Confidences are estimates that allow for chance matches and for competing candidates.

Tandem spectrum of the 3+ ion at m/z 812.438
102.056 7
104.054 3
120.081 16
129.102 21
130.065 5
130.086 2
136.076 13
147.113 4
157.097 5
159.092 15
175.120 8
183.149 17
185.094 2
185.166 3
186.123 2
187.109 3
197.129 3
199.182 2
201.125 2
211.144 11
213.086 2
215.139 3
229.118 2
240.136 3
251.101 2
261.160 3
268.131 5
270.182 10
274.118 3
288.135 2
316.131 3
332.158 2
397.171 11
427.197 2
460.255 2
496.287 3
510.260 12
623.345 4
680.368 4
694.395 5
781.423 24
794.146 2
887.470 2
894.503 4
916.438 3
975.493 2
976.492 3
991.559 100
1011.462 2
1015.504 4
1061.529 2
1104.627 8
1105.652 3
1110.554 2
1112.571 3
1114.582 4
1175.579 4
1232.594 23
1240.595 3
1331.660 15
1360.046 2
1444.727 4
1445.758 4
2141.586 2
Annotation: y1 +R 175.120, y4 +TAY 510.260, y5 +L 623.345, y6 +A 694.395, y7 +S 781.423, y8 +L 894.503, y9 +P 991.559, y9^2 496.287, y10 +L 1104.627, b4 460.255, b8 975.493, b10 +EA 1175.579, b11 +G 1232.594, b12 +V 1331.660, b13 +L 1444.727, y19-NH3^2 1061.529, internal GV-CO 129.102, internal GV 157.097, internal LP-CO 183.149, internal LT-H2O 197.129, internal LS 201.125, internal LP 211.144, internal LT 215.139, internal GVL 270.182, internal SW 274.118, internal WE-CO 288.135, internal WE 316.131, internal PAY 332.158, imm(E) 102.056, imm(Y) 136.076, imm(W) 159.092
Interpretation: KPAYLSWEEAGVLPLSALTAYR 0.99
Chemical formula: C114H175N27O32
Intensity explained: 74%
Bond coverage: 12 of 21
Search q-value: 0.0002
Organism: Bacillus subtilis
Neutral mass: 2434.292 Da

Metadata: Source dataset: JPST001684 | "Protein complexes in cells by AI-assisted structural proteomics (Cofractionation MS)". The biological source of the sample is Bacillus subtilis subsp. subtilis str. 168. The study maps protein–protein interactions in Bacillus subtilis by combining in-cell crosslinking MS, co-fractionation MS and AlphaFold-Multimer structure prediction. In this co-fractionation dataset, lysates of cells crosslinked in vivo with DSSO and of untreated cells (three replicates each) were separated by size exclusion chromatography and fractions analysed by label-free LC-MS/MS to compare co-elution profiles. Experimental condition: strain: 168. Protease: trypsin. Source instrument: Q Exactive.